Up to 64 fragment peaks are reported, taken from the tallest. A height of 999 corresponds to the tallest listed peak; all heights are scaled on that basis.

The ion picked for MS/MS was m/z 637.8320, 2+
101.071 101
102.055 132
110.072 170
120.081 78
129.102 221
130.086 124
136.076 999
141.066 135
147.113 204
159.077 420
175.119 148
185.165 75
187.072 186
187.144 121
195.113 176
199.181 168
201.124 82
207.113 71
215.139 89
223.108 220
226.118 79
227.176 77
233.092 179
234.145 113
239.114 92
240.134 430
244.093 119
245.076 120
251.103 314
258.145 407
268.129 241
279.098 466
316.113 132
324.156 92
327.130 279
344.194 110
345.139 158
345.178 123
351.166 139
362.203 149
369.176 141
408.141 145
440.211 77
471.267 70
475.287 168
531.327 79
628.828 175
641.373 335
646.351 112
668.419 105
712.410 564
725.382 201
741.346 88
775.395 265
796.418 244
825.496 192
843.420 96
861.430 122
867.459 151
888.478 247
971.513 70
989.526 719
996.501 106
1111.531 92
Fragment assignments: y1 +K = 147.113, y4 +RLD = 531.327, y5 +D = 646.351, y6 +E = 775.395, y7 +L = 888.478, y8 +T = 989.526, b1 +(cam)-E = 187.072, y1-18 = 129.102, y1-17 = 130.086, y8-18 = 971.513, b2-18 = 268.129, b3-18 = 369.176, b8-17 = 996.501, b9-17 = 1111.531, a1 = 159.077, a2 = 258.145, parent-18^2+ = 628.828, immonium E = 102.055
Proposed peptide: (cam)-EVTLEDRLDK - low; E(cam)VTLEDRLDK - very low
Protein match: Complement C3 (C3, Q2UVX4)
Position in protein: 1524-1533

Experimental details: Species listed for the study: Homo sapiens and Mus musculus. The study profiles the proteome of exosomes and exomeres from cancer cell lines, tissue explants, plasma and other bodily fluids to find pan-exosome markers and cancer-specific exosomal protein biomarkers. Sample details: strain: 4T1 (breast cancer cell line); material: exosomes from cell culture supernatant; extract: sequential ultracentrifugation, tryptic digest. The protease used was trypsin. The fragments were produced by HCD.